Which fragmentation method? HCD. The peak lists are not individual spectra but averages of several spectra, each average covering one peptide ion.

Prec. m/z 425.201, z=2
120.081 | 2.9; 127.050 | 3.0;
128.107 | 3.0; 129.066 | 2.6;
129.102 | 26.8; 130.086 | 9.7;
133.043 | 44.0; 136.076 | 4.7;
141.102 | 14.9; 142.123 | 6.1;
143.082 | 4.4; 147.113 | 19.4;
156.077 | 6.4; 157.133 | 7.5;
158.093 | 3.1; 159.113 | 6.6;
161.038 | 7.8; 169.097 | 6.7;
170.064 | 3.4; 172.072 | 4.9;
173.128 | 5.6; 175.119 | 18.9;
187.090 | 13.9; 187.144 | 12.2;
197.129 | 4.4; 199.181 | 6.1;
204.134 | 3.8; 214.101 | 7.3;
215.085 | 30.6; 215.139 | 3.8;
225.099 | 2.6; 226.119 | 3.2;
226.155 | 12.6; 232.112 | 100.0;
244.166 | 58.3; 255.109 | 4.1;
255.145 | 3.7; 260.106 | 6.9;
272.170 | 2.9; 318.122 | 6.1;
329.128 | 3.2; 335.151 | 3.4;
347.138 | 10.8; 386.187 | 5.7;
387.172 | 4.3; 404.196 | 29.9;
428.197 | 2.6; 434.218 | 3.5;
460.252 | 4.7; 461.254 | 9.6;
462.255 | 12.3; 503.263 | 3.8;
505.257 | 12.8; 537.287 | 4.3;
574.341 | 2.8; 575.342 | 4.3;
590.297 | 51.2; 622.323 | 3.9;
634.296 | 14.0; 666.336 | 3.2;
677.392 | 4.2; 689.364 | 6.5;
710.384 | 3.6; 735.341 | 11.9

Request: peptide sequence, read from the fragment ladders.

The precursor sits at m/z 425.201 with charge 2+, so the neutral mass is 848.387 Da.

y ions: C-terminus first, starting mass water plus a proton (19.018):
y1 147.113: +128.095 = K
y2 244.166: +97.053 = P
y? 404.196: +160.030 = a gap that fits C + G (order open)
y? 503.263: +99.067 = V
y? 590.297: +87.034 = S
y? 689.364: +99.067 = V
Beyond the last y ion, up to the whole peptide (MH+): 160.03 = a gap that fits C + G (order open)

From the N-terminus, the b series, with one proton (1.007) as its origin:
b2 260.106: +259.099 = a gap that fits C + R, or M + Q (order open)
b3 347.138: +87.032 = S

Reading, N- to C-terminus: (160.03 Da)VSV(160.030 Da)PK (unresolved stretches are given as masses).

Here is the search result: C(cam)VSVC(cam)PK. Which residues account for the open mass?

Gap 160.03 -> C(cam) (160.031)
Gap 160.030 -> C(cam) (160.031)
The whole peptide comes to 848.388 Da, against 848.387 measured.

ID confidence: firm, 99%
What each peak is:
m/z 147.113: y1
m/z 244.166: y2
m/z 404.196: y3
m/z 503.263: y4
m/z 590.297: y5
m/z 689.364: y6
m/z 260.106: b2
m/z 347.138: b3
m/z 129.102: y1-H2O
m/z 130.086: y1-NH3
m/z 226.155: y2-H2O
m/z 386.187: y3-H2O
m/z 387.172: y3-NH3
m/z 329.128: b3-H2O
m/z 428.197: b4-H2O
m/z 133.043: a1
m/z 232.112: a2